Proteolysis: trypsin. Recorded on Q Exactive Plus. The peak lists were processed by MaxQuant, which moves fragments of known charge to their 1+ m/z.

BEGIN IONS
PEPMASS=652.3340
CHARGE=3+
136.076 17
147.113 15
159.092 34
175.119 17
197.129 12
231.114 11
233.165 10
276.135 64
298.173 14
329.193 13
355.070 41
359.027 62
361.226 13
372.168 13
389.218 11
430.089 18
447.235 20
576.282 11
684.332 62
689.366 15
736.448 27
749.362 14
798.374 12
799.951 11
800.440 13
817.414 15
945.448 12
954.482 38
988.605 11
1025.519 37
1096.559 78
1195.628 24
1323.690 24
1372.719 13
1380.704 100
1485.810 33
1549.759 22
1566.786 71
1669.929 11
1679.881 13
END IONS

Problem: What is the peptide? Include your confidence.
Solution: AGFLWGGAVAAHQLEGGWK (firm)

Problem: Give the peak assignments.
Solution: 147.113 = y1 | 447.235 = y4 | 576.282 = y5 | 689.366 = y6 | 817.414 = y7 | 954.482 = y8 | 1025.519 = y9 | 1096.559 = y10 | 1195.628 = y11 | 1323.690 = y13 | 1380.704 = y14 | 1566.786 = y15 | 1679.881 = y16 | 276.135 = b3 | 389.218 = b4 | 1549.759 = y15-NH3 | 361.226 = a4 | 372.168 = internal WGGA | 159.092 = immonium W

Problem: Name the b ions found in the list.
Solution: b3 and b4.

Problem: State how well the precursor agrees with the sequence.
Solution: Theoretical m/z = 652.3356, thus error = -2.5 ppm.

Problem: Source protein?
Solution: 6-phospho-beta-glucosidase (TUM16652_17810, A0ABD0BS84), residues 6 to 24; number of other genes with the same peptide: 2.

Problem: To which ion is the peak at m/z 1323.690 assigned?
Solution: m/z 1323.690 is due to y13, that is, the last 13 residues (GAVAAHQLEGGWK), charge 1+.